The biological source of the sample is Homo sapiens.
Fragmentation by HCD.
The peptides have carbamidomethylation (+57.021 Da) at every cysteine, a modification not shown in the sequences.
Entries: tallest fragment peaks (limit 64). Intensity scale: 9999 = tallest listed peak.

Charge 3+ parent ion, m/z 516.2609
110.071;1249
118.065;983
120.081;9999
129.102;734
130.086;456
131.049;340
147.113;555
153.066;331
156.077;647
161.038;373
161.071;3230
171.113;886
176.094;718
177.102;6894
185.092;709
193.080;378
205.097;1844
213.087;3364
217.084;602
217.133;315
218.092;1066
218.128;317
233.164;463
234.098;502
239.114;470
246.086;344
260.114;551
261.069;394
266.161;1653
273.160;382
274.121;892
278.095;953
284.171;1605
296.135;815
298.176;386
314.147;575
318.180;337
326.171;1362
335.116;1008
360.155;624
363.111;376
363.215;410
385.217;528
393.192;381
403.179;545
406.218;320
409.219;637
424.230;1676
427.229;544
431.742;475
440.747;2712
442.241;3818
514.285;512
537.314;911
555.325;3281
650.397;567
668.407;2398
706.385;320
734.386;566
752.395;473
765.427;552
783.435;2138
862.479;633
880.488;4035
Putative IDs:
  [+42.0106]-FLGCFPDIIGTHK | 0.99
Calculated monoisotopic mass: 1545.7650 Da
Bond coverage: 9 of 12
Protein: Sorting nexin-9 (SNX9, Q9Y5X1)
Species: Homo sapiens
Precursor neutral mass: 1545.761 Da
Identified fragments:
* 110.071 = immonium H
* 120.081 = immonium F
* 129.102 = y1-H2O+
* 130.086 = y1-NH3+
* 147.113 = y1+
* 171.113 = internal LG
* 185.092 = internal PD-CO
* 213.087 = internal PD
* 239.114 = internal TH
* 266.161 = y2-H2O+
* 284.171 = y2+
* 296.135 = internal GTH
* 326.171 = internal PDI
* 360.155 = internal FPD
* 385.217 = y3+
* 409.219 = internal IGTH
* 424.230 = y4-H2O+
* 431.742 = y8-H2O++
* 440.747 = y8++
* 442.241 = y4+
* 514.285 = y9++
* 537.314 = y5-H2O+
* 555.325 = y5+
* 650.397 = y6-H2O+
* 668.407 = y6+
* 765.427 = y7-H2O+
* 783.435 = y7+
* 862.479 = y8-H2O+
* 880.488 = y8+